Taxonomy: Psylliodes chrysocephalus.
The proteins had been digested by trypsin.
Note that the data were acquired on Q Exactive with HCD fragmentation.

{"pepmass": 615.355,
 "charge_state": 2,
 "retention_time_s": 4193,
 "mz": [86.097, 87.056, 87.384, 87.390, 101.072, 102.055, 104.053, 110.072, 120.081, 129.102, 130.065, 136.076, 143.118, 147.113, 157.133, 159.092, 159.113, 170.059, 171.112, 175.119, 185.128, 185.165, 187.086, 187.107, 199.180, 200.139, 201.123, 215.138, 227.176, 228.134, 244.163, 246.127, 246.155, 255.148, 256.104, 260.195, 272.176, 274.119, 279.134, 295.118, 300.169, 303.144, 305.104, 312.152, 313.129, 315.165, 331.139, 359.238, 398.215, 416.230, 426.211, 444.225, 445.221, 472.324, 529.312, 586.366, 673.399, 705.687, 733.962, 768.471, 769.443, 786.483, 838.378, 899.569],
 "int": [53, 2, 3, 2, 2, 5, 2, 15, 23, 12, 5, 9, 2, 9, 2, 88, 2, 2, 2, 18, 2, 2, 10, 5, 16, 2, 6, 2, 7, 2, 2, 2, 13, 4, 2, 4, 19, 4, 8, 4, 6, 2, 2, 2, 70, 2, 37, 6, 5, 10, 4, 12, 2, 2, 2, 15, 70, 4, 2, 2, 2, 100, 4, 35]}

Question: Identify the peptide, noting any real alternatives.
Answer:
  GSWILSNLLAR | 0.99

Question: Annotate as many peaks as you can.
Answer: 86.097: imm(L/I) | 87.056: imm(N) | 157.133: int LA-CO | 159.092: imm(W) | 175.119: y1+ | 185.128: int LA | 199.180: int IL-CO | 200.139: int NL-CO | 201.123: int LS | 227.176: int IL | 228.134: int NL | 246.155: y2+ | 272.176: int WI-CO | 274.119: int SW | 300.169: int WI | 303.144: a3+ | 313.129: b3-H2O+ | 315.165: int LSN | 331.139: b3+ | 359.238: y3+ | 416.230: a4+ | 426.211: b4-H2O+ | 444.225: b4+ | 472.324: y4+ | 586.366: y5+ | 673.399: y6+ | 768.471: y7-H2O+ | 786.483: y7+ | 899.569: y8+

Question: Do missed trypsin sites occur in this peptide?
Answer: None were missed.